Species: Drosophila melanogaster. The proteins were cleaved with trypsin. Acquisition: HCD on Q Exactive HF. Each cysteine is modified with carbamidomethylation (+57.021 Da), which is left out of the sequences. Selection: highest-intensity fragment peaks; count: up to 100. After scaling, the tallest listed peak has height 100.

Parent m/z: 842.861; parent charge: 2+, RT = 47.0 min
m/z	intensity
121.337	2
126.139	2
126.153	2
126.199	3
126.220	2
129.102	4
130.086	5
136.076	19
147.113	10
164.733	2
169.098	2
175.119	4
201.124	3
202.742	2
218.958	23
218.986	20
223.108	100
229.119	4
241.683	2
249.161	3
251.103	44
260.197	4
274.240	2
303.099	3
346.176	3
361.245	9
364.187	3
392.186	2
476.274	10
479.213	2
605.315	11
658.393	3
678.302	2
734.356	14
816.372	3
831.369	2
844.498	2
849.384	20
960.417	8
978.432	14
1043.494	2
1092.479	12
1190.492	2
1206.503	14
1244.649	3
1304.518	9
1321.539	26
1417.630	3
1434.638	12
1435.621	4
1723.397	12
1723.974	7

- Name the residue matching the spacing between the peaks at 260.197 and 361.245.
  gap=101.048; residue=threonine (T); residue mass=101.048

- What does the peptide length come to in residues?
  Number of residues: 14.

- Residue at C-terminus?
  Lysine, K.

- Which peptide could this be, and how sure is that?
  SYLDNNEDEEDTLK
Conf.: confident, 99%

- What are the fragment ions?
  147.113 = y_1, 260.197 = y_2, 361.245 = y_3, 476.274 = y_4, 605.315 = y_5, 734.356 = y_6, 849.384 = y_7, 978.432 = y_8, 1092.479 = y_9, 1206.503 = y_10, 1321.539 = y_11, 1434.638 = y_12, 251.103 = b_2, 364.187 = b_3, 479.213 = b_4, 129.102 = y_1-H2O, 130.086 = y_1-NH3, 831.369 = y_7-H2O, 960.417 = y_8-H2O, 1304.518 = y_11-NH3, 346.176 = b_3-H2O, 223.108 = a_2, 201.124 = LD-CO internal, 229.119 = LD internal, 136.076 = imm. Y

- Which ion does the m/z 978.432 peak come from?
  The m/z 978.432 peak is y_8, meaning the last 8 residues (EDEEDTLK), charge 1+.